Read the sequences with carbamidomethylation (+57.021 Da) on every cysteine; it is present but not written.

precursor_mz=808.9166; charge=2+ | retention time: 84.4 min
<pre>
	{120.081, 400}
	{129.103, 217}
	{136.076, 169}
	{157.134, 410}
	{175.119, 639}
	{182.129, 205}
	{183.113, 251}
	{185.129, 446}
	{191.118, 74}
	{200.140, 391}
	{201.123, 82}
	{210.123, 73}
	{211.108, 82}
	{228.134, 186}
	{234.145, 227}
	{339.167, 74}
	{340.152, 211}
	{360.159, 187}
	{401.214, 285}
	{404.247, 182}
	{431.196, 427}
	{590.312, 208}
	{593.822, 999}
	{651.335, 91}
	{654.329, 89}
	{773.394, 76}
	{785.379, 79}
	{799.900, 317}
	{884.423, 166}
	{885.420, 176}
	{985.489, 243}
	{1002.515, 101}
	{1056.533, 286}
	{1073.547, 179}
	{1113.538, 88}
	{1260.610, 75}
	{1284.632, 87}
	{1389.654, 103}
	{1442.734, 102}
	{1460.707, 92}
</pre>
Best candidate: ALMDIASLMNRPER
Conf.: very high
Elemental formula: C67H117N21O21S2
Theoretical neutral mass: 1615.8174 Da
Precursor error: +0.8 ppm
Share of listed intensity explained: 56%
Bonds covered: 8 of 13
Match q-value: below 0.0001
Species: Paracoccus denitrificans
Measured neutral mass: 1615.819 Da
Order not fixed by the main ion series: S7-R11, P12-E13
Annotated peaks: y10++ at 593.82 | y1+ at 175.12 | b2+ at 185.13 | b4+ at 431.20 | a2+ at 157.13 | y9-NH3+ at 1056.53 | y3+ at 401.21 | internal-SL-H2O at 183.11 | y8-NH3+ at 985.49 | internal-LMD at 360.16 | y9+ at 1073.55 | y8+ at 1002.52 | y11++ at 651.34 | y5-NH3+ at 654.33 | y11-NH3+ at 1284.63 | internal-SL at 201.12 | y6-NH3+ at 785.38 | y13++ at 773.39

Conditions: The specimen is from Paracoccus denitrificans PD1222. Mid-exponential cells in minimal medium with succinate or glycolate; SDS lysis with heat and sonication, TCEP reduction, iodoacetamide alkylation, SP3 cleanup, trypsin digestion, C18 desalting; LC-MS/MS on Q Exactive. The sample: strain: PD1222; material: cells; time: mid-exponential phase; extract: SDS lysate, tryptic peptides (SP3). Peptides were produced with trypsin as the protease. The instrument was Q Exactive.